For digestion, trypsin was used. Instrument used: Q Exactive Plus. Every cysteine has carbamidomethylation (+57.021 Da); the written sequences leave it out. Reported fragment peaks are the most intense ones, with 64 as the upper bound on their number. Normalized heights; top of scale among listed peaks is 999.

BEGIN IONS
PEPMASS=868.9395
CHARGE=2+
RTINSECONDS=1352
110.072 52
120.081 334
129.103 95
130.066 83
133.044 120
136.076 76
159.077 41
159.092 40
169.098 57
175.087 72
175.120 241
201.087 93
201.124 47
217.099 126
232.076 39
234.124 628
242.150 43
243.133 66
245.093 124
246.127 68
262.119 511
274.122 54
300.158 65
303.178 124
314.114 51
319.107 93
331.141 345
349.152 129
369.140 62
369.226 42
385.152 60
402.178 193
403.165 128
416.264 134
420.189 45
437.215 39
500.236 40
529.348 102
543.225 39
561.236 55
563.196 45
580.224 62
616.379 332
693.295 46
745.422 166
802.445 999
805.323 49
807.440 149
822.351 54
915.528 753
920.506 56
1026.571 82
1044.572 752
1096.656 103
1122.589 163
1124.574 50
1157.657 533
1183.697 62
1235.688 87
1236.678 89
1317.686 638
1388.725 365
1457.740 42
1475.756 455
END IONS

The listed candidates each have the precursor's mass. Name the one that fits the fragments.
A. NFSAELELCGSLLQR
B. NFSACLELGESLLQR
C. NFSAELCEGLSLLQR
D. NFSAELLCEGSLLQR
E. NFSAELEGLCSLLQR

B

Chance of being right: 99%
Annotated peaks: y(7) = 802.445; y(8) = 915.528; y(9) = 1044.572; y(11) = 1317.686; a(2) = 234.124; y(10) = 1157.657; b(2) = 262.119; y(13) = 1475.756; y(12) = 1388.725; b(3)-H2O = 331.141; imm. F = 120.081; y(5) = 616.379; y(1) = 175.120; b(4)-H2O = 402.178; y(6) = 745.422; y(3) = 416.264; b(3) = 349.152; b(4)-NH3 = 403.165; b(2)-NH3 = 245.093; y(2) = 303.178; imm. C(cam) = 133.044; y(4) = 529.348; int(SAC) = 319.107; int(CL-CO) = 246.127; int(LE) = 243.133; int(ELG) = 300.158; b(5) = 580.224; int(CL) = 274.122; b(7) = 822.351; b(7)-NH3 = 805.323; int(SL) = 201.124; b(5)-NH3 = 563.196; b(4) = 420.189; int(LQ) = 242.150; y(13)-H2O = 1457.740; int(SA) = 159.077; int(AC) = 232.076